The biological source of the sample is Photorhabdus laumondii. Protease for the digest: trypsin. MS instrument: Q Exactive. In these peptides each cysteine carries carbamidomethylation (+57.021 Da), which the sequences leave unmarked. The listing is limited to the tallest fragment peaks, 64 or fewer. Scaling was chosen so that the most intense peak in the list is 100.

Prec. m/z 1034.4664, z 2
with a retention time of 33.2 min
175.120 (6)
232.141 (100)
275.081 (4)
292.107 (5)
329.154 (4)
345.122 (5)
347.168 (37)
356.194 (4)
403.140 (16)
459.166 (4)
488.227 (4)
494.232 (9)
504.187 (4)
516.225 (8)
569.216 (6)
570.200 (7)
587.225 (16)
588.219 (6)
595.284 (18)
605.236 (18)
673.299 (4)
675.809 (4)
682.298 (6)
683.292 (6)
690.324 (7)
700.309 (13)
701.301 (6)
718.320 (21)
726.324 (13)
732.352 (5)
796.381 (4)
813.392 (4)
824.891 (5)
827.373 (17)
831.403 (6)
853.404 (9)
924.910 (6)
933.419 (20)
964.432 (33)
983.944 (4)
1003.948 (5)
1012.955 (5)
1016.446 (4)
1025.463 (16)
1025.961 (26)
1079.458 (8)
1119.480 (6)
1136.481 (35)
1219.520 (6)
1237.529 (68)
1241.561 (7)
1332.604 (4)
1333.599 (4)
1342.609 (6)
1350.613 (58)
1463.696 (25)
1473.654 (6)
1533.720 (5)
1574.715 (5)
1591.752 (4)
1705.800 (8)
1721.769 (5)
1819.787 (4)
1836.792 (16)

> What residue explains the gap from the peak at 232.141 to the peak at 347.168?
Gap: 115.027 | Match: asparagine (N) with deamidation | Residue mass: 115.027

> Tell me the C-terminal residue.
Arginine, i.e. R.

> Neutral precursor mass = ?
By the relation M = (m/z − 1.00728) × 2, M is 2066.918 Da.

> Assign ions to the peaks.
175.120  y1 +R
232.141  y2 +G
347.168  y3 +N[+0.9840]
494.232  y4 +F
595.284  y5 +T
726.324  y6 +M
827.373  y7 +T
964.432  y8 +H
1079.458  y9 +D
1136.481  y10 +G
1237.529  y11 +T
1350.613  y12 +I
675.809  y12^2+
1463.696  y13 +I
732.352  y13^2+
1591.752  y14 +Q
796.381  y14^2+
824.891  y15^2+ +G
1705.800  y16 +G
853.404  y16^2+
933.419  y17^2+ +C
983.944  y18^2+ +T
605.236  b6
718.320  b7 +I
831.403  b8 +I
1241.561  b12
1342.609  b13 +T
1473.654  b14 +M
1721.769  b16 +TF
1836.792  b17 +N[+0.9840]
329.154  y3-H2O
1219.520  y11-H2O
1332.604  y12-H2O
924.910  y17-NH3^2+
345.122  b3-H2O
459.166  b5-H2O
587.225  b6-H2O
700.309  b7-H2O
813.392  b8-H2O
690.324  a7
1025.463  prec-H2O^2+
1025.961  prec-NH3^2+
275.081  internal CGG
356.194  internal GGQI
403.140  internal CGGQ
588.219  b6-H2O isotope
701.301  b7-H2O isotope
1333.599  y12-H2O isotope

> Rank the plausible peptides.
TTCGGQIITGDHTMTFN[+0.9840]GR
Confidence: high, 99%
Alternatives: n/a

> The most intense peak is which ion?
Identity of m/z 232.141: y2 - the last 2 residues (GR), charge 1+.

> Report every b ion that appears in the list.
b6, b7, b8, b12, b13, b14, b16 and b17.